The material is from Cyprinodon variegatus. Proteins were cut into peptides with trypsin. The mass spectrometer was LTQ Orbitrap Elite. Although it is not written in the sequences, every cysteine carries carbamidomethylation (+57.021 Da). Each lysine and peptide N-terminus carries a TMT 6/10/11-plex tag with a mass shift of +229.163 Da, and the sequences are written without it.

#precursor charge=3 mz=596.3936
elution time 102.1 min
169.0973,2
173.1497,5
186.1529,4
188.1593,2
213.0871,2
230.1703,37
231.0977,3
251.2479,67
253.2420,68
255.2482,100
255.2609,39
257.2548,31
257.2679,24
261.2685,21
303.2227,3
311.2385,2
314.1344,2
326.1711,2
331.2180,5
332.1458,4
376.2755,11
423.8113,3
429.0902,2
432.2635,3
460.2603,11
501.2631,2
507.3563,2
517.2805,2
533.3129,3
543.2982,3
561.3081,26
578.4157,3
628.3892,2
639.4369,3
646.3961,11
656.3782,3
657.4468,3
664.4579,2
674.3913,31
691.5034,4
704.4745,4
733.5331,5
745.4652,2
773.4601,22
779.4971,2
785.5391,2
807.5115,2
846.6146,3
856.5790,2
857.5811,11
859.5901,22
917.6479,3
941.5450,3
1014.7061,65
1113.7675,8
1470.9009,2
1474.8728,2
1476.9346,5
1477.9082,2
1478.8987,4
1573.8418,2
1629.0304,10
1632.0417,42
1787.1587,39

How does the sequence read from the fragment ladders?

The neutral mass is 1786.159 Da for the 3+ precursor at m/z 596.3936.

y ladder as read from the C-terminus, with water plus a proton (19.018) as the base:
y1 376.2755: +357.2577 = K(+229.16)
y2 733.5331: +357.2576 = K(+229.16)
y3 846.6146: +113.0815 = L/I
y4 917.6479: +71.0333 = A
y5 1014.7061: +97.0582 = P
y6 1113.7675: +99.0614 = V
From the end of the y ladder to the whole peptide (MH+): 673.40 = an unassigned stretch

b ladder as read from the N-terminus, with a proton (1.007) as the base:
b1 331.2180: +330.2107 = T with the terminal +229.16
b2 460.2603: +129.0423 = E
b3 561.3081: +101.0478 = T
b4 674.3913: +113.0832 = L/I
b5 773.4601: +99.0688 = V
b7 941.5450: +168.0849 = possibly A + P
Mass difference, last b ion to MH+ minus H2O: 827.61 = an unassigned stretch

Record: peptide TETLVPALKK, matched; mass 1786.154 Da, calculated. These steps cannot tell L from I.

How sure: high, 99%
Peak annotations: 376.2755 -> y1; 733.5331 -> y2; 846.6146 -> y3; 423.8113 -> y3(2+); 917.6479 -> y4; 1014.7061 -> y5; 1113.7675 -> y6; 664.4579 -> y8(2+); 331.2180 -> b1; 460.2603 -> b2; 561.3081 -> b3; 674.3913 -> b4; 773.4601 -> b5; 941.5450 -> b7; 543.2982 -> b3-H2O; 656.3782 -> b4-H2O; 303.2227 -> a1; 432.2635 -> a2; 533.3129 -> a3; 646.3961 -> a4; 745.4652 -> a5; 1787.1587 -> precursor; 639.4369 -> PALK internal; 230.1703 -> intact tag